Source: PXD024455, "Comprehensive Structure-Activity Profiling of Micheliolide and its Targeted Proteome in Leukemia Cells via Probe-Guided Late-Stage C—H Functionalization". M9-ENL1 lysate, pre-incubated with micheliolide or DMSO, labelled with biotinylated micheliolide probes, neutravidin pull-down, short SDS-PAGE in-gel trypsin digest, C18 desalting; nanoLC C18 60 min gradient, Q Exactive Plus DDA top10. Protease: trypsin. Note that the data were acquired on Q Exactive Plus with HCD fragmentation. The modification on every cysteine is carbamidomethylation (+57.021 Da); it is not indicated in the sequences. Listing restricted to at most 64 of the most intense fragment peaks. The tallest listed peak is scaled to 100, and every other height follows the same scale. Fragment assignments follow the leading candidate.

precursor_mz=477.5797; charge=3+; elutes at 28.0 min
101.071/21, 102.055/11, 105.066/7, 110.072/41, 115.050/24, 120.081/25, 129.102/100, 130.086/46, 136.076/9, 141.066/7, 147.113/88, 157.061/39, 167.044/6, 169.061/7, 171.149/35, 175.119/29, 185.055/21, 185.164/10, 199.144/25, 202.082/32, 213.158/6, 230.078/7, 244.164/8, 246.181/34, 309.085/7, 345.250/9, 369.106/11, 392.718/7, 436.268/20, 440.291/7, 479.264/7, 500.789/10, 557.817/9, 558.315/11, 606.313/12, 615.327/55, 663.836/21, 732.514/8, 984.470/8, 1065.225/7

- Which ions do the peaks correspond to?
  y1-H2O = 129.102; y1 = 147.113; y10 2+ = 615.327; y1-NH3 = 130.086; internal VV-CO = 171.149; y2 = 246.181; b2 = 202.082; internal VV = 199.144; immonium Q = 101.071; y11-NH3 2+ = 663.836; b2-NH3 = 185.055; y7 2+ = 436.268; y9 2+ isotope = 558.315; immonium E = 102.055; y8 2+ = 500.789; y9 2+ = 557.817; y3 = 345.250; internal ND = 230.078

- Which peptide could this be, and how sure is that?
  {"SNDNEERLQVVK": "confident"}

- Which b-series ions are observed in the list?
  b2.

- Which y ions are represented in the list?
  y1, y2, y3, y7, y8, y9 and y10.